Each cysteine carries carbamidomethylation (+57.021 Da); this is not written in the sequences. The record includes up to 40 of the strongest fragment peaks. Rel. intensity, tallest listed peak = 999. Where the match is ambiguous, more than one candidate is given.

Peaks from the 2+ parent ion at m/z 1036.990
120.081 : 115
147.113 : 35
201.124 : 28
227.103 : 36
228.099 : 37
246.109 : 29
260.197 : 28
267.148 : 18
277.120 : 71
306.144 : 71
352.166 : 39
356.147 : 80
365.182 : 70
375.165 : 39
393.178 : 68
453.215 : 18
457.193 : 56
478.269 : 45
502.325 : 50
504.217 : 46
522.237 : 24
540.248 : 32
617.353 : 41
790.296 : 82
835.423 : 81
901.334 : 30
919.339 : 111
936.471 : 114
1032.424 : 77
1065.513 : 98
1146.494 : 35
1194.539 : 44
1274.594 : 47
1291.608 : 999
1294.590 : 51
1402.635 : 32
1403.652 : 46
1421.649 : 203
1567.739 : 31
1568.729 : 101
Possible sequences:
* ISTGFFEPEETSMDEILK 99%
Modified residues: none
Formula: C92H141N19O33S
Calculated monoisotopic mass: 2071.9660 Da
Matched intensity: 67%
Backbone bonds with an ion: 9 of 17
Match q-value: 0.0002
Protein: Pyridoxal-dependent decarboxylase domain-containing protein 1 (LOC113494790, A0A7E5VL92)
Location: 65-82
Protein's organism: Trichoplusia ni
Order not shown by the fragments: I1-S2, T3-E7, P8-E9, S12-M13, E15-I16
What each peak is: 147.113 -> y1; 260.197 -> y2; 502.325 -> y4; 617.353 -> y5; 835.423 -> y7; 936.471 -> y8; 1065.513 -> y9; 1291.608 -> y11; 201.124 -> b2; 1274.594 -> y11-17; 1402.635 -> y12-18; 227.103 -> internal EP; 228.099 -> internal STG-18; 246.109 -> internal STG; 277.120 -> internal FE; 306.144 -> internal TGF; 352.166 -> internal GFF; 356.147 -> internal EPE; 393.178 -> internal STGF; 453.215 -> internal TGFF; 457.193 -> internal PEET; 120.081 -> imm. F

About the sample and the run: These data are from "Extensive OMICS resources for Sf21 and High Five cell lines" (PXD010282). Species listed for the study: Spodoptera frugiperda and Trichoplusia ni. Enzyme: trypsin. Charge deconvolution was applied to those fragments whose charge was readable.